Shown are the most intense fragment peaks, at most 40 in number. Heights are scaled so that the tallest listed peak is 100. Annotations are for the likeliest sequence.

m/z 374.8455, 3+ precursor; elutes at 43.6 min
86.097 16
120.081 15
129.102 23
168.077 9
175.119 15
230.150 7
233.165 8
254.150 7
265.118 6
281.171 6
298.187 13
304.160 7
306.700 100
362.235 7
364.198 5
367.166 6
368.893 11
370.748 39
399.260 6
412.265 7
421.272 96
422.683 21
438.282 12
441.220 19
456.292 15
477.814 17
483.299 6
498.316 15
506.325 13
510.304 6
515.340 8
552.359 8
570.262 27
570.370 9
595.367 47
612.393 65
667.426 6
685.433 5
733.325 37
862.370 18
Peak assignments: 175.119 y1 +R, 304.160 y2 +E, 441.220 y3 +H, 570.262 y4 +E, 733.325 y5 +Y, 367.166 y5(2+), 862.370 y6 +E, 422.683 y6-H2O(2+), 233.165 a2, 86.097 imm L/I, 120.081 imm F
Sequence: FIEYEHER
Confidence: 0.99
Modified residues: none; Monoisotopic mass: 1121.5142 Da; Matched intensity: 25%; Bond coverage: 6 of 7; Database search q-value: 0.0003; Protein match: U1 small nuclear ribonucleoprotein 70 kDa (Snrnp70, Q62376); Location: 148-155; Specificity: one end was not made by the enzyme

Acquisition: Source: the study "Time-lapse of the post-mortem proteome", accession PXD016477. This one is from Mus musculus. Sample conditions: strain: CBB6F1; material: mandible (dentary); genotype: wild type; treatment: post-mortem at 21 °C; time: 24 h post-mortem. Proteins were proteolysed with trypsin. Measurements were performed with Q Exactive as the instrument.